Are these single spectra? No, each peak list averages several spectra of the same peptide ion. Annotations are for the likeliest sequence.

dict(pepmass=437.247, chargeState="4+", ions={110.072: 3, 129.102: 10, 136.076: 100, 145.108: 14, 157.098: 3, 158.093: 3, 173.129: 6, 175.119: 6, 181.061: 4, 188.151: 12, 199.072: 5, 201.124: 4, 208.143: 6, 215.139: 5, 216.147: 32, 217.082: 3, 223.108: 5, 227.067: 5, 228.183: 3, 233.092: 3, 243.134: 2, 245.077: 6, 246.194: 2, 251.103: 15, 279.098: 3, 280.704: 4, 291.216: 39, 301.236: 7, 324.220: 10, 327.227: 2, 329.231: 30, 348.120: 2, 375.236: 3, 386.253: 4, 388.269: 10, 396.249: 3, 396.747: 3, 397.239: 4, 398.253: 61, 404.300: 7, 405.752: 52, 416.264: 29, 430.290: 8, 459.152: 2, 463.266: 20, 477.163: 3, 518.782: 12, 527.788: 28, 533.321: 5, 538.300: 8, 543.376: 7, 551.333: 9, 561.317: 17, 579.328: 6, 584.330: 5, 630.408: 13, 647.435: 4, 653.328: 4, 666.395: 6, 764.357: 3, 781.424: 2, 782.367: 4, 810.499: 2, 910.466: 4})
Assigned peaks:
mz,ion
291.216,y1 +K(itraq4)
280.704,y3^2 +LR
647.435,y4 +S
324.220,y4^2
810.499,y5 +Y
405.752,y5^2
463.266,y6^2 +D
527.788,y7^2 +E
584.330,y8^2 +L
216.147,b1 +(itraq4)-A
329.231,b2 +L
416.264,b3 +S
579.328,b4 +Y
430.290,y2-NH3
543.376,y3-NH3
630.408,y4-NH3
396.747,y5-H2O^2
397.239,y5-NH3^2
518.782,y7-H2O^2
398.253,b3-H2O
561.317,b4-H2O
188.151,a1
301.236,a2
388.269,a3
551.333,a4
173.129,LS-CO internal
201.124,LS internal
215.139,LE-CO internal
217.082,ED-CO internal
223.108,SY-CO internal
227.067,ED-H2O internal
233.092,SY-H2O internal
243.134,LE internal
245.077,ED internal
251.103,SY internal
279.098,DY internal
136.076,imm Y
145.108,intact tag
Best candidate: (itraq4)-ALSYLEDYSLRK(itraq4)
Certainty: 99%
Lower-ranked matches: -
Modified residues: an iTRAQ 4-plex tag on the N-terminus and an iTRAQ 4-plex tag on K12 | Molecular formula: C74[13C]6H128N18[15N]2O23 | Monoisotopic mass: 1744.9603 Da | Residues whose order the peaks leave open: L10-R11

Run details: Taxon: Plasmodium falciparum. Note that fragmentation was by HCD.